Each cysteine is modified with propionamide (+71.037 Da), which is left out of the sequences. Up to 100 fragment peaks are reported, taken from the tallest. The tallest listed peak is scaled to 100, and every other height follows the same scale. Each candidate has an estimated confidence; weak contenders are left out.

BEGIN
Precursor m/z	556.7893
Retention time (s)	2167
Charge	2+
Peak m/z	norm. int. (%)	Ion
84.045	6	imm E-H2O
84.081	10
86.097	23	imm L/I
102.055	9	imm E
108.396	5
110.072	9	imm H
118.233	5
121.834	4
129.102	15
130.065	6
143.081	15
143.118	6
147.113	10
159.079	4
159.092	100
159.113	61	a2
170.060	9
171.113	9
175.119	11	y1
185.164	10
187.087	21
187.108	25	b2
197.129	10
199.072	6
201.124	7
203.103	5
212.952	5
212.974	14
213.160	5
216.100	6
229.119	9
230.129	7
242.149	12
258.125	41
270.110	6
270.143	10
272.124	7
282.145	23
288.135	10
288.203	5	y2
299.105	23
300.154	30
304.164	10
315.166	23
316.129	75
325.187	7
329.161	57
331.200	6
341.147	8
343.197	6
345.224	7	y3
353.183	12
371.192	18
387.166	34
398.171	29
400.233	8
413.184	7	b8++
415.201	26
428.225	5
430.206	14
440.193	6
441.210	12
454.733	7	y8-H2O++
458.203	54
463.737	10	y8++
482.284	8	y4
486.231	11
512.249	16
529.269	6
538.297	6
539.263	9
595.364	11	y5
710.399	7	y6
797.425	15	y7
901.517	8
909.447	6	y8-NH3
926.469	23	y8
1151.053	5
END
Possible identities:
1. SVESDIHGLR | near certain, 98%
Modifications: none
Chemical formula: C46H77N15O17
Mass error: +1.7 ppm
Matched intensity: 21%
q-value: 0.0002
From protein: KRT18 protein (KRT18, A6H7D3)
Residues: 189-198
Precursor neutral mass: 1111.564 Da
Cleavage: one end was not made by the enzyme

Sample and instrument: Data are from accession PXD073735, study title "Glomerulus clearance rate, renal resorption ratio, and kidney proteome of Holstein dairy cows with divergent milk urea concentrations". The sample was taken from Bos taurus. Proteins were digested with trypsin. Which instrument? Q Exactive HF.